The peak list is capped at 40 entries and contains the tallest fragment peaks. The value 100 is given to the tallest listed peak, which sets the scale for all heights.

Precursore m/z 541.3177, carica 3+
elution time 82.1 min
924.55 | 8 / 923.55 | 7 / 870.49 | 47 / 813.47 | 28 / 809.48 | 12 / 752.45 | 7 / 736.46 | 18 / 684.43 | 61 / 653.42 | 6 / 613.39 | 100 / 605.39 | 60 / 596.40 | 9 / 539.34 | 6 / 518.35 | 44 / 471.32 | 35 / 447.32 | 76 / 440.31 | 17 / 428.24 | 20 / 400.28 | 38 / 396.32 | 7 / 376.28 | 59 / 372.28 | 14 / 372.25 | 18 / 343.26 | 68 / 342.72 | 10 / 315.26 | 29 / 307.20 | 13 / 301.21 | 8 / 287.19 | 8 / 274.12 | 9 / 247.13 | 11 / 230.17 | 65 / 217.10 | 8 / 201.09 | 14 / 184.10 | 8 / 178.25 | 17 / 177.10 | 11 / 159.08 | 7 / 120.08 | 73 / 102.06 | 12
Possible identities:
  [TMT6plex]-AAVAAAEGFSAAK[TMT6plex] (high)
Modifications: a TMT 6/10/11-plex tag on the N-terminus and a TMT 6/10/11-plex tag on K13
Formula: C67[13C]8H122N16[15N]2O21
Theoretical neutral mass: 1620.9241 Da
Mass error: +4.4 ppm
Share of listed intensity explained: 68%
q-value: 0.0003
From protein: Methyl-accepting chemotaxis sensory transducer (Dhaf_0283, B8G0T2)
Location: 143-155
Precursor neutral mass: 1620.931 Da
Residues the ladder does not order: none
Explained peaks: 102.06 E immonium, 120.08 F immonium, 159.08 internal SA, 201.09 internal AE, 230.17 tag ion, 301.21 b1+, 372.25 b2+, 376.28 y1+, 447.32 y2+, 471.32 b3+, 518.35 y3+, 605.39 y4+, 613.39 b5+, 684.43 b6+, 752.45 y5+, 809.48 y6+, 813.47 b7+, 870.49 b8+

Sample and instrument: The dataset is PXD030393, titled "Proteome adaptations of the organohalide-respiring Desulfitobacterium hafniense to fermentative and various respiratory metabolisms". The sample was prepared from Desulfitobacterium hafniense DCB-2. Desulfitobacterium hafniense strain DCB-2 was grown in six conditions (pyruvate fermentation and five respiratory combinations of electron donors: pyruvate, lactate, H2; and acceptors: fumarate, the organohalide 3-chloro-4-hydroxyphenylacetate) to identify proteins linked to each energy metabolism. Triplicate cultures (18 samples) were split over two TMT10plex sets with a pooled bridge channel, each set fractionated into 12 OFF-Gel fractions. Recorded for this sample: strain: DCB-2; material: cells; extract: OFF-Gel peptide fraction; fraction: 06. Proteins were cut into peptides with trypsin. MS2 spectra: HCD, acquired on Orbitrap Fusion Lumos.